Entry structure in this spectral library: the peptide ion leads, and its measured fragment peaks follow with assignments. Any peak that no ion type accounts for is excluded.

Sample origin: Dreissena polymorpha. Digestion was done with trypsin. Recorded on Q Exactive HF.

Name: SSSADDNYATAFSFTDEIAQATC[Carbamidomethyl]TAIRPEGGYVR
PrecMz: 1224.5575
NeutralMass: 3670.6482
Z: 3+
#ProductMz|relative abundance|assignment
274.1031|8.14|int(SAD)
315.1299|6.48|b4-H2O
358.1606|12.48|int(DEI)
545.1830|7.79|b6-H2O
551.2942|27.26|y5
563.1974|6.26|b6
660.2101|11.04|b7-NH3
740.3754|11.92|y13++
775.8884|16.88|y14++
777.3932|22.88|y7
823.2791|8.38|b8-NH3
839.9298|10.90|y15++
840.2965|7.33|b8
875.4498|24.17|y16++
931.9820|19.22|y17++
996.5057|63.54|y18++
1054.0168|11.58|y19++
1104.5399|27.50|y20++
1178.0729|24.41|y21++
1221.5938|74.26|y22++
1286.6093|6.96|y23-NH3++
1295.1217|82.35|y23++
1330.6407|67.27|y24++
1372.6713|14.78|y25-NH3++
1381.1680|87.23|y25++
1407.6979|11.55|y26-H2O++
1408.1812|16.86|y26-NH3++
1416.6846|100.00|y26++
1498.2157|29.41|y27++
1533.7300|8.98|y14-NH3
1555.2366|14.39|y28++
1555.7355|31.47|y28++ 13C
1612.7472|8.92|y29++
1661.7889|10.04|y15-NH3
1732.8478|11.03|y16-NH3
How sure: 99%

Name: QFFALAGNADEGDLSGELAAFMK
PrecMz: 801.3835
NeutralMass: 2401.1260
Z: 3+
#ProductMz|relative abundance|assignment
172.0716|10.95|int(GN)
185.1281|20.62|int(AL)
186.0874|9.55|int(NA)
187.0706|22.97|int(AD)
201.1234|28.12|int(LS)
219.1119|10.83|int(FA)
243.1080|10.78|int(AGN)
245.0765|27.95|int(DE)
248.1387|24.23|a2
256.1659|6.14|int(ALA)
274.1036|9.00|int(SGE)
276.1338|20.54|b2
278.1526|29.39|y2
284.0874|10.35|int(DEG-H2O)
290.1484|5.89|int(AAF)
295.1436|8.26|int(FF)
300.1559|8.49|int(GEL)
302.0974|10.25|int(DEG)
314.1452|8.57|int(AGNA)
332.1966|9.71|int(FAL)
356.1914|6.60|int(LAGN)
366.1801|19.87|int(FFA)
387.1888|6.37|int(LSGE)
406.1772|51.81|b3-NH3
417.1230|6.63|int(DEGD)
423.2013|30.96|b3
425.2214|54.88|y3
476.2273|24.99|b4-H2O
477.2123|59.52|b4-NH3
494.2386|11.60|b4
496.2586|45.90|y4
567.2958|41.14|y5
589.3107|21.91|b5-H2O
590.3022|26.83|b5-NH3
607.3267|7.12|b5
661.3383|9.86|b6-NH3
678.3597|29.05|b6
680.3774|38.38|y6
735.3817|7.71|b7
866.4456|74.85|y8
903.4337|10.10|b9-NH3
953.4691|100.00|y9
1066.5627|29.96|y10
1238.6179|20.02|y12
1318.5719|22.42|b13-H2O
How sure: 99%

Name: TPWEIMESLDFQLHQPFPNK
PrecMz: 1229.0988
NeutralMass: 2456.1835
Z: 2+
#ProductMz|relative abundance|assignment
171.1124|24.33|a2
199.1080|21.56|b2
212.1029|22.19|int(PN)
245.1292|5.75|int(IM)
256.1437|13.66|int(PW-CO)
261.1549|11.52|y2
284.1393|34.16|int(PW)
316.1292|21.13|int(WE)
340.1960|13.35|y3-H2O
341.1836|11.23|y3-NH3
358.2079|96.78|y3
385.1874|27.83|b3
413.1819|51.27|int(PWE)
429.2146|5.71|int(WEI)
486.2352|11.86|a4
496.2224|5.29|b4-H2O
505.2743|7.29|y4
514.2284|100.00|b4
526.2659|23.49|int(PWEI)
599.3190|7.87|a5
602.3299|72.90|y5
609.3028|15.08|b5-H2O
627.3173|36.08|b5
713.3632|40.80|y6-NH3
740.3510|11.72|b6-H2O
758.3523|12.61|b6
850.4093|5.44|y14++
867.4441|30.25|y7
887.4005|13.66|b7
928.4268|5.21|b15++
956.4305|6.39|b8-H2O
974.4357|5.70|b8
980.5271|13.79|y8
1108.5890|11.99|y9
1202.5413|6.97|b10
1255.6470|34.45|y10
1370.6852|22.60|y11
1483.7527|19.98|y12
1570.7982|42.65|y13
1682.8219|6.45|y14-NH3
1699.8287|26.78|y14
1813.8729|6.41|y15-NH3
1830.8870|41.89|y15
1855.8701|13.99|b15
1943.9603|18.04|y16
How sure: 99%